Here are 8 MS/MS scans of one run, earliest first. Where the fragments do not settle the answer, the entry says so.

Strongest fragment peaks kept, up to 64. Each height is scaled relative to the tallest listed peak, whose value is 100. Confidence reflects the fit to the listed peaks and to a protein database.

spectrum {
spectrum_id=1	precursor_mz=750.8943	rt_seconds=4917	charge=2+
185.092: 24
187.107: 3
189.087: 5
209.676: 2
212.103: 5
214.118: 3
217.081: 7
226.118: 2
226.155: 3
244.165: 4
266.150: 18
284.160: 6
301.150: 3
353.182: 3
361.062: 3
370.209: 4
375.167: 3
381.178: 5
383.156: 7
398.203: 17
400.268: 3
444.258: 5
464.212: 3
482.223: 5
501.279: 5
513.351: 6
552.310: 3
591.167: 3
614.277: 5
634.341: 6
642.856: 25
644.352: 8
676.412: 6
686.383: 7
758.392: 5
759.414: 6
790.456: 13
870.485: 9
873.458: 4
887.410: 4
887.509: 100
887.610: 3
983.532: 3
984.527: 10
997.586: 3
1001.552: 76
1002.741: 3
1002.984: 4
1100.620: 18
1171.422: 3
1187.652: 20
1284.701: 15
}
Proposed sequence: TDPSVNPNYIRPK 0.99
Formula: C66H105N19O21
Matched intensity: 86%
Marked peaks: 887.51: y7 | 1001.55: y8 | 642.86: y11²⁺ | 185.09: internal PS | 1187.65: y10 | 1100.62: y9 | 266.15: internal PSV-H2O | 398.20: internal PSVN | 1284.70: y11 | 790.46: y6 | 984.53: y8-NH3 | 870.49: y7-NH3 | 644.35: internal PNYIR | 217.08: b2 | 383.16: b4-H2O | 676.41: y5 | 513.35: y4 | 634.34: y11-NH3²⁺ | 284.16: internal PSV | 212.10: internal NP | 482.22: b5-H2O | 444.26: y7²⁺ | 501.28: y8²⁺ | 614.28: b6 | 189.09: a2 | 244.17: y2 | 187.11: internal SV | 375.17: internal PNY | 400.27: y3 | 214.12: internal VN | 226.16: y2-H2O | 301.15: internal SVN

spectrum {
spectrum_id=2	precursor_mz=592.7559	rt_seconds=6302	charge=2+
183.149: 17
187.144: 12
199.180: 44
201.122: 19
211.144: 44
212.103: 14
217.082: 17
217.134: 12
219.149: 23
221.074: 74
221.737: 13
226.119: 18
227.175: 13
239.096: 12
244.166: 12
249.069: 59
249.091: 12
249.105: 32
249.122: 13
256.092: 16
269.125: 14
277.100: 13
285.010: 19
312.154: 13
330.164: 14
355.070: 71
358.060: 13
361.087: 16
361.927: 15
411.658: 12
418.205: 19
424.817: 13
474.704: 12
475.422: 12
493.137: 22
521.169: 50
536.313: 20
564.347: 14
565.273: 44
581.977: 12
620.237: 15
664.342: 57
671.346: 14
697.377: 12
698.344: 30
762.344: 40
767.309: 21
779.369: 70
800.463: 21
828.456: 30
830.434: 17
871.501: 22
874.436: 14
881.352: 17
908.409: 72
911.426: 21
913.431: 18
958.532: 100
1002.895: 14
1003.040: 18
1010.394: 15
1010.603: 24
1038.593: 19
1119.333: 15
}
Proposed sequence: no confident match

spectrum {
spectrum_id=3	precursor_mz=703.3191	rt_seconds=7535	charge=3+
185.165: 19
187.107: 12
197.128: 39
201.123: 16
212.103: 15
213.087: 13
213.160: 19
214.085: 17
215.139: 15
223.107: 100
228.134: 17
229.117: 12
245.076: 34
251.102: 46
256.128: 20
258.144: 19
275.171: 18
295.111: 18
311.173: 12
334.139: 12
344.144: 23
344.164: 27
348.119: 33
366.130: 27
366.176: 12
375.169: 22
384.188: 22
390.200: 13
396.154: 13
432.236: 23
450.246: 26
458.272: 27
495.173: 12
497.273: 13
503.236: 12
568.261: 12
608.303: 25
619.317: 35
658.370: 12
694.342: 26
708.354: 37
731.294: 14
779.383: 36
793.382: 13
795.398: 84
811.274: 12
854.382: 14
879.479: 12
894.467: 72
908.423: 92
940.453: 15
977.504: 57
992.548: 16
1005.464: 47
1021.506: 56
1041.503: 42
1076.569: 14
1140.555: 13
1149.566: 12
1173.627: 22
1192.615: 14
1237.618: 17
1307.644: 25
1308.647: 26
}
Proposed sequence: SYDEVIFM[Oxidation]TPDGQAFDQK at M+1 0.99
Formula: C93H135N21O33S
Matched intensity: 24%
Marked peaks: 223.11: a2 | 1005.46: y9 | 251.10: b2 | 348.12: b3-H2O | 366.13: b3 | 608.30: y5 | 344.14: internal DEV | 258.14: y2-NH3 | 275.17: y2 | 793.38: y7 | 390.20: y3 | 495.17: b4 | 334.14: internal AFD | 503.24: y9²⁺

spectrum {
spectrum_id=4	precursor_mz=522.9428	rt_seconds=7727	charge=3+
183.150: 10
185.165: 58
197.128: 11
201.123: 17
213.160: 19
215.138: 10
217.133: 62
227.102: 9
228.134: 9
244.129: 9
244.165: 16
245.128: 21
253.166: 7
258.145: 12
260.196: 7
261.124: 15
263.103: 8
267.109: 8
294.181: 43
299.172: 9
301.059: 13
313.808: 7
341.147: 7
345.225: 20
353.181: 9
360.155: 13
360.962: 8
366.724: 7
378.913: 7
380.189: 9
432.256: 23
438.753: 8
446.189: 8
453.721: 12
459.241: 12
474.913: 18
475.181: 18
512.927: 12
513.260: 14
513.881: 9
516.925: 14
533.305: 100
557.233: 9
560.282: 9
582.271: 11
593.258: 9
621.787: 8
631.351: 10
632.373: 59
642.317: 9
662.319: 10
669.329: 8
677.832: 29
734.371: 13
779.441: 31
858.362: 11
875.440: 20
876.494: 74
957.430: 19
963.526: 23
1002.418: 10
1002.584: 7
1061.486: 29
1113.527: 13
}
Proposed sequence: VLAGLGVVASPDGDFK, carrying a sodium ion in place of a proton (+21.982 Da) at an undetermined site 0.40
Marked peaks: 185.17: a2 | 294.18: y2 | 677.83: y14²⁺ | 213.16: b2 | 957.43: y9 | 734.37: y15²⁺ | 1113.53: y11 | 858.36: y8 | 642.32: y13²⁺ | 669.33: y14-NH3²⁺

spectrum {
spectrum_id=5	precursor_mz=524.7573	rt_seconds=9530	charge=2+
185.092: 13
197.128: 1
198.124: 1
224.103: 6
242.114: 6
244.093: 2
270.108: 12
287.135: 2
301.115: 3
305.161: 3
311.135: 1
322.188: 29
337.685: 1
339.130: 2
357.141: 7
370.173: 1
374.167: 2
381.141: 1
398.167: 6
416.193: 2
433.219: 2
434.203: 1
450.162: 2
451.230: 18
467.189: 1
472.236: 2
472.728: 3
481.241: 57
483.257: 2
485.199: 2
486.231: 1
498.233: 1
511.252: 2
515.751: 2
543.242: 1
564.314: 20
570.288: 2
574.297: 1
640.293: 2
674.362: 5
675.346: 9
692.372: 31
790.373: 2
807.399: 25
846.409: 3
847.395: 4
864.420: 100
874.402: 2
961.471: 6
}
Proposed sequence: SPGDQIEFR 0.99
Formula: C45H69N13O16
Matched intensity: 95%
Marked peaks: 864.42: y7 | 481.24: y8²⁺ | 692.37: y5 | 322.19: y2 | 807.40: y6 | 564.31: y4 | 451.23: y3 | 185.09: b2 | 270.11: internal PGD | 675.35: y5-NH3 | 357.14: b4 | 242.11: b3 | 224.10: b3-H2O | 398.17: internal PGDQ | 961.47: y8 | 674.36: y5-H2O | 847.40: y7-NH3 | 301.12: internal GDQ | 472.73: y8-NH3²⁺ | 305.16: y2-NH3 | 846.41: y7-H2O | 433.22: y3-H2O | 485.20: b5 | 472.24: y8-H2O²⁺ | 640.29: internal PGDQIE | 244.09: internal DQ | 339.13: b4-H2O | 874.40: b8 | 790.37: y6-NH3 | 515.75: precursor-H2O²⁺ | 511.25: internal PGDQI | 467.19: b5-H2O | 337.69: y5-H2O²⁺ | 434.20: y3-NH3

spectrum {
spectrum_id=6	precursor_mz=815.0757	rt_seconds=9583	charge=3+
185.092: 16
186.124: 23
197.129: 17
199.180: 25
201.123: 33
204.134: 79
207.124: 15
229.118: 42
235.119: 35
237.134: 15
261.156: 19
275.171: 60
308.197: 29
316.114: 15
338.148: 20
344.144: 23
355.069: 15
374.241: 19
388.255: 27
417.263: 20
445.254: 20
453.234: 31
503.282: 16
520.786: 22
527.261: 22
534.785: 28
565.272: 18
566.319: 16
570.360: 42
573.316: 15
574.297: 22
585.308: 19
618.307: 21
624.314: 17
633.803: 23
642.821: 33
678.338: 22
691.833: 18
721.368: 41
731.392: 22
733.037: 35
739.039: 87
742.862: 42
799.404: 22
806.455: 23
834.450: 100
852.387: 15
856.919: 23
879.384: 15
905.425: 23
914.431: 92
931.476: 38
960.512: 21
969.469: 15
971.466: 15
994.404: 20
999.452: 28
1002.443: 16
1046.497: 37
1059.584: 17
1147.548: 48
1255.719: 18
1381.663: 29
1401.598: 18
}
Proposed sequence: LDPPLHEFLPHTDAEIDDLAGK 0.99
Formula: C110H167N27O36
Matched intensity: 45%
Marked peaks: 739.04: y20³⁺ | 204.13: y2 | 275.17: y3 | 1147.55: y11 | 229.12: b2 | 721.37: internal PPLHEF | 931.48: y9 | 1046.50: y10 | 201.12: a2 | 308.20: internal PPL | 1381.66: y13 | 388.26: y4 | 633.80: y12-H2O²⁺ | 186.12: y2-H2O | 856.92: b15²⁺ | 344.14: internal IDD | 731.39: y7 | 574.30: internal PPLHE | 527.26: internal LHEF | 618.31: y6 | 445.25: internal PPLH | 565.27: y11-H2O²⁺ | 624.31: internal PLHEF | 503.28: y5 | 316.11: internal DAE

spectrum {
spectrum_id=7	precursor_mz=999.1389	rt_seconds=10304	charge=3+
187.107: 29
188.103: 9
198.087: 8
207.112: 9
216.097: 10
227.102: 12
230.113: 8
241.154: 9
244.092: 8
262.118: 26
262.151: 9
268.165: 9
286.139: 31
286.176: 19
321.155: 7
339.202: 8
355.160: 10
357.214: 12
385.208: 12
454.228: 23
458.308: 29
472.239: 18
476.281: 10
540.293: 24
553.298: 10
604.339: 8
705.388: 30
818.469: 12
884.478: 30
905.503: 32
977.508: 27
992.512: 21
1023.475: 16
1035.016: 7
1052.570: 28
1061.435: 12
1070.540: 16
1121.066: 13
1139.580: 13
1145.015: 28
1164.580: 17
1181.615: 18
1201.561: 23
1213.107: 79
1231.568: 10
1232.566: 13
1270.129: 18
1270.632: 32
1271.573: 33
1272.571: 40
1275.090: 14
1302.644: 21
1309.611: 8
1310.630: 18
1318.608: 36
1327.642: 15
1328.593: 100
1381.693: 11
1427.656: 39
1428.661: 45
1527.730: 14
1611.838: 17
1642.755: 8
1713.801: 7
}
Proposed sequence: GGFVSFLNETNAPEEAEEFSITQTISR, carrying a sodium ion in place of a proton (+21.982 Da) at an undetermined site 0.40
Marked peaks: 905.50: y8 | 705.39: y6 | 1052.57: y9 | 262.12: b3 | 1181.62: y10 | 1164.58: y10-NH3 | 818.47: y7 | 1381.69: y12 | 476.28: y4 | 262.15: y2 | 604.34: y5

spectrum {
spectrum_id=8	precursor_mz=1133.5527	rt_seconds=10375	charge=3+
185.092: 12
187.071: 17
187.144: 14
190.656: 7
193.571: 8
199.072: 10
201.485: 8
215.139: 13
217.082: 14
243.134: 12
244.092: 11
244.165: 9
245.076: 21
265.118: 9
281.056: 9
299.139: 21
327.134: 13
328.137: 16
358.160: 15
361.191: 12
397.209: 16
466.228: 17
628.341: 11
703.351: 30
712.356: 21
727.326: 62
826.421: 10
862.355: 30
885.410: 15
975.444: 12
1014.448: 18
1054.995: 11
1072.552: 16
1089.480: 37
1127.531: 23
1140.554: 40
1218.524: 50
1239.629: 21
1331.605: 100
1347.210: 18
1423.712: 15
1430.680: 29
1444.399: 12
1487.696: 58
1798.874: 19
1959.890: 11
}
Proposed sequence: ELATS[Dehydrated]NEIKGDVTTLEDLGVIENLREQEDEG 0.15; ELAT[Dehydrated]SNEIKGDVTTLEDLGVIENLREQEDEG 0.15
The fragments leave the site open.
Marked peaks, taking the likeliest candidate: 1331.61: y11 | 727.33: b7 | 1487.70: y13 | 1218.52: y10 | 1140.55: b11 | 1089.48: y9 | 862.36: y7 | 1430.68: y12 | 1239.63: b12 | 245.08: internal ED | 712.36: b14-H2O²⁺ | 1798.87: b17 | 1347.21: b25²⁺ | 187.07: y2-H2O | 466.23: b5-H2O | 397.21: b4-H2O | 1423.71: b14-H2O | 358.16: internal LED | 217.08: internal ED-CO | 215.14: a2 | 975.44: y8 | 243.13: b2 | 244.09: internal NE

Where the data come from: The biological material was derived from Chlorobaculum tepidum TLS. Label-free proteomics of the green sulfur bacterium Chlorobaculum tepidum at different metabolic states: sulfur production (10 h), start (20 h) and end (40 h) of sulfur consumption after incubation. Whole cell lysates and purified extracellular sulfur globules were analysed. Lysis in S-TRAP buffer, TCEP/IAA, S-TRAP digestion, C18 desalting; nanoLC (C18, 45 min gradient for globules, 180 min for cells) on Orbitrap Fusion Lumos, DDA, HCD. Experimental condition: material: whole cell lysate; time: 20 hours post incubation. The sample was digested using trypsin. Fragmentation technique: HCD.